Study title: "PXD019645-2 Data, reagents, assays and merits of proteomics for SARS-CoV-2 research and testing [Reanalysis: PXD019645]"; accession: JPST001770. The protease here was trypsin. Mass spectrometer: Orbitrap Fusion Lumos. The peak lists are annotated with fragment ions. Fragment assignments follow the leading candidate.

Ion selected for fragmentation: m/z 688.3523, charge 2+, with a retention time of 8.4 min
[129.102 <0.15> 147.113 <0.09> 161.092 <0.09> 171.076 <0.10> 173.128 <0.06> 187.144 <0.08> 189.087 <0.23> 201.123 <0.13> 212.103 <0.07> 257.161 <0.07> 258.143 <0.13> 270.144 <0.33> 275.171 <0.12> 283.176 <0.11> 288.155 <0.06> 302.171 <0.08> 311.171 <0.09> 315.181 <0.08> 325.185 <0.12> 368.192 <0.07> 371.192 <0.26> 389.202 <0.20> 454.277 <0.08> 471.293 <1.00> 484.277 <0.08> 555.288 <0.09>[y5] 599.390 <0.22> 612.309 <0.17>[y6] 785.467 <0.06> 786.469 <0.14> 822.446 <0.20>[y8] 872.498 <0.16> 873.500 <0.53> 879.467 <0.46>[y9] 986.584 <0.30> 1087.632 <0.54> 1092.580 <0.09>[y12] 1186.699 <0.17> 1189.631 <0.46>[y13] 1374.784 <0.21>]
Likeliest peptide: GEPGGVGPIGPPGER 90%
Molecular formula: C59H94N18O20
Calculated mass: 1374.6892 Da
Precursor error: +0.6 ppm
Share of listed intensity explained: 19%
Backbone bonds with an ion: 6 of 14
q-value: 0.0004